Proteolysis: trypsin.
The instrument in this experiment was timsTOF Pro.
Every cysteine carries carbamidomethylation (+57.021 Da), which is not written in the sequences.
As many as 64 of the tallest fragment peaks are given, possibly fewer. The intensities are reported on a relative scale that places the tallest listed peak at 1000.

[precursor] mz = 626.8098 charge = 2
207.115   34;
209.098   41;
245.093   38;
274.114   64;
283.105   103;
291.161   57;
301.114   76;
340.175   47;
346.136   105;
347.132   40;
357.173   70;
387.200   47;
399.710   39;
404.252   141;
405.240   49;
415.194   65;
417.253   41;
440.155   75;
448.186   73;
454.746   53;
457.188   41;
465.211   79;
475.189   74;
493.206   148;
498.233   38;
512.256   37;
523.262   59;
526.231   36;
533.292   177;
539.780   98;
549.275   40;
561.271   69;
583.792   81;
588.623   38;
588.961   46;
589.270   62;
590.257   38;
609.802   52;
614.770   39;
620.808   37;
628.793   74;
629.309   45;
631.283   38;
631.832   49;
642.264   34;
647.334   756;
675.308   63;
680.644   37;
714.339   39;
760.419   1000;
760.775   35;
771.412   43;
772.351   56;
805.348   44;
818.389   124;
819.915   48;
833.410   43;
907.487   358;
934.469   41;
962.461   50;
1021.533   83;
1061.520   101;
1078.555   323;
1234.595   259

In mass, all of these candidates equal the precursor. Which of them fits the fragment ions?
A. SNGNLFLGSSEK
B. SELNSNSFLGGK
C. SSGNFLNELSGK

The answer is C. Matches among the b and y ions: 0 for A, 0 for B and 12 for C.

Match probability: 0.99
Ions assigned: y3 at 291.161, y4 at 404.252, y5 at 533.292, y6 at 647.334, y7 at 760.419, y8 at 907.487, y9 at 1021.533, y10 at 1078.555, y10^2 at 539.780, b4 at 346.136, b5 at 493.206, b9 at 962.461, y10-NH3 at 1061.520, b5-H2O at 475.189, b6-NH3 at 589.270, a5 at 465.211, a9 at 934.469